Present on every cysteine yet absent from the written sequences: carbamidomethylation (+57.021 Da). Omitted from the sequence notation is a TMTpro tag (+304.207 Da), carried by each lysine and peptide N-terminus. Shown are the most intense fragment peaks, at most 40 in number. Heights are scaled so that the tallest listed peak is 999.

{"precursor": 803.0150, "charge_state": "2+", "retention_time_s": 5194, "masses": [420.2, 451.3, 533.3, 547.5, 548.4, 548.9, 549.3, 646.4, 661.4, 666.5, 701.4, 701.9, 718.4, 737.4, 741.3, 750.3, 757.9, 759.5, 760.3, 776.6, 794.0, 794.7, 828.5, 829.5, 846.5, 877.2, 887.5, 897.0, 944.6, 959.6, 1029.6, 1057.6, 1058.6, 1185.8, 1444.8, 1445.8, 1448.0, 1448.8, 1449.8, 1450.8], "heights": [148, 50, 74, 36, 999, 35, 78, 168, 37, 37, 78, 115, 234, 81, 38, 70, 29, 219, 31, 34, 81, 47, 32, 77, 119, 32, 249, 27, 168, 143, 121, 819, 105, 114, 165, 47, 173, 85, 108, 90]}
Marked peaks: 451.3: y(1) +K; 548.4: y(2) +P; 661.4: y(3) +L; 718.4: y(4) +G; 846.5: y(5) +Q; 959.6: y(6) +L; 1185.8: y(8) +LL; 420.2: b(1) +D; 533.3: b(2) +L; 646.4: b(3) +L; 759.5: b(4) +L; 887.5: b(5) +Q; 944.6: b(6) +G; 1057.6: b(7) +L; 701.4: y(4)-NH3; 828.5: y(5)-H2O; 829.5: y(5)-NH3; 794.0: precursor-H2O²⁺; 760.3: b(4) 13C; 1058.6: b(7) 13C
Proposed sequence: DLLLQGLPK (near certain)
Chemical formula: C62[13C]14H131N13[15N]4O19; Intensity explained: 73%; Protein's organism: Streptomyces formicae; Observed mass: 1604.015 Da

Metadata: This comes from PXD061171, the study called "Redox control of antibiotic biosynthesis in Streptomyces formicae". Source species: Streptomyces formicae. Experimental condition: material: whole-cell biomass; medium: SFM agar; time: 5 days growth. The peptides come from proteins digested with trypsin. The peptide ions were fragmented by CID; the mass spectrometer was Orbitrap Eclipse. Fragment m/z values are accurate only to about 0.5.